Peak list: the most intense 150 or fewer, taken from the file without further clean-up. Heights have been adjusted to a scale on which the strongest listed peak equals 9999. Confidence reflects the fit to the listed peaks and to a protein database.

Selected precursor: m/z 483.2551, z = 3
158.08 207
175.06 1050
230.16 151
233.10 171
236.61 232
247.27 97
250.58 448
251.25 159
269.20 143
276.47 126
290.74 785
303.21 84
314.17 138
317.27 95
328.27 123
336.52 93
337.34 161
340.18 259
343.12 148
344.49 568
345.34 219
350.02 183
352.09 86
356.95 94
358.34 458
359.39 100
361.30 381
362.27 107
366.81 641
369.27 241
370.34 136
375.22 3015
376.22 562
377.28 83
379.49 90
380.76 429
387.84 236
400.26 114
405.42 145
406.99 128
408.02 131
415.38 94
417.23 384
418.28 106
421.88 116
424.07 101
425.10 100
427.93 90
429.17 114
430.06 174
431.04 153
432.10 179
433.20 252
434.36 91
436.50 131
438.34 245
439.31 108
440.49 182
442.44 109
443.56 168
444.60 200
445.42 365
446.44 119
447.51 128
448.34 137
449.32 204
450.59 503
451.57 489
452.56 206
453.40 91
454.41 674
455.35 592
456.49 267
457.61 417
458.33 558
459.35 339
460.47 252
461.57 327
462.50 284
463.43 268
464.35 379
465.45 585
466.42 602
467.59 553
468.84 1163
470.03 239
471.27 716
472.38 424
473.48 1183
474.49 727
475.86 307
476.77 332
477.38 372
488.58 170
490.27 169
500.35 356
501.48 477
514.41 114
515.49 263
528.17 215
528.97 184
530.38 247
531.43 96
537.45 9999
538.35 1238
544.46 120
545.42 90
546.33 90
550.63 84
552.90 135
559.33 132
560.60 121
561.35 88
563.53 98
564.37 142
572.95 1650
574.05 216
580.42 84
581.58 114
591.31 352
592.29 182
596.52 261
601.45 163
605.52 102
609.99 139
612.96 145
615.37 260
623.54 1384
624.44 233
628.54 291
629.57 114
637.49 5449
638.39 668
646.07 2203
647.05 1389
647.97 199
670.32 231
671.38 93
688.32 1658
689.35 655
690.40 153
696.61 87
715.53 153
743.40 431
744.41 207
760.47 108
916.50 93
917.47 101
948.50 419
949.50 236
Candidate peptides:
  (tmt)-NRPYPTDAER (prob. 0.99)
Mods: a TMT 6/10/11-plex tag on the N-terminus
Chemical formula: C59[13C]4H99N18[15N]O20
Precursor mass error: +1.1 ppm
Explained intensity: 40%
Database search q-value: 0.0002
Protein match: dTDP-4-dehydrorhamnose reductase (Synpcc7942_2099, Q31LE0)
Organism: Synechococcus elongatus
Fragment annotation: 175.06 (y1), 375.22 (y3), 591.31 (y5), 688.32 (y6), 948.50 (y8), 500.35 (b2), 537.45 (b7 2+), 572.95 (b8 2+), 637.49 (b9 2+), 376.22 (y3 isotope), 592.29 (y5 isotope), 689.35 (y6 isotope), 949.50 (y8 isotope)

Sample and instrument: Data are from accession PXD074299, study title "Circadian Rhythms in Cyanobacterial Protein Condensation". The analysed material came from Synechococcus elongatus PCC 7942 = FACHB-805. Sample conditions: strain: PCC 7942; time: dawn; extract: soluble supernatant fraction. Cleavage enzyme: trypsin. Tandem mass spectra were obtained on Orbitrap Fusion Lumos by means of CID fragmentation. Fragment m/z values are accurate only to about 0.5.